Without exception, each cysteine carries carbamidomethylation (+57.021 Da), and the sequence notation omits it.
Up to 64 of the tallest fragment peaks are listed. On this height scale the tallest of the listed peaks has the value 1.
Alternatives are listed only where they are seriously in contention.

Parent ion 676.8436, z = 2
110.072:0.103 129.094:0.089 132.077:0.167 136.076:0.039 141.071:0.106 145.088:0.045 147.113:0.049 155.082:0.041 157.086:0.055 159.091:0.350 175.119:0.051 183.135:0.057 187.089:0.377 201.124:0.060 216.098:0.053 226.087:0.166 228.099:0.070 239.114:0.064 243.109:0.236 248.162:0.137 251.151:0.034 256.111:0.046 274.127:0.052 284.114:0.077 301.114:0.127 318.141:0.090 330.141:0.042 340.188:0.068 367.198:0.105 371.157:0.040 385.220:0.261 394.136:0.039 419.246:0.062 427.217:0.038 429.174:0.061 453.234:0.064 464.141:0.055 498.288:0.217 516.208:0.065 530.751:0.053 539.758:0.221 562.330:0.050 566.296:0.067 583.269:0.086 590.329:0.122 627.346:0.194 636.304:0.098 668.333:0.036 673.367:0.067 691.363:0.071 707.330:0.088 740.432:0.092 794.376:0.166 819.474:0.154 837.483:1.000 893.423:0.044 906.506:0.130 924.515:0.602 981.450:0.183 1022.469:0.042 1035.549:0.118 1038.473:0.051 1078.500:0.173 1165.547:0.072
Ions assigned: 110.07 [imm H] | 147.11 [y1+] | 248.16 [y2+] | 301.11 [b3+] | 330.14 [int. NQS] | 340.19 [int. PVE(me)] | 385.22 [y3+] | 419.25 [y7++] | 427.22 [int. SPVE(me)] | 429.17 [b4+] | 516.21 [b5+] | 590.33 [int. PVE(me)LH] | 668.33 [precursor-NH3++] | 740.43 [y6+] | 819.47 [y7-H2O+] | 837.48 [y7+] | 906.51 [y8-H2O+] | 924.52 [y8+] | 1035.55 [y9-NH3+]
Best match: GENQSPVE(me)LHTK
ID confidence: low
Neutral mass: 1351.673 Da

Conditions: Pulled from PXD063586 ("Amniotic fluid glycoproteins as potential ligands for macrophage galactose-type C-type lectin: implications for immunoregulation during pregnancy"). The sample derives from Homo sapiens. Sample conditions: material: amniotic fluid. Enzyme used for proteolysis: trypsin. The instrument used was Orbitrap Exploris 480.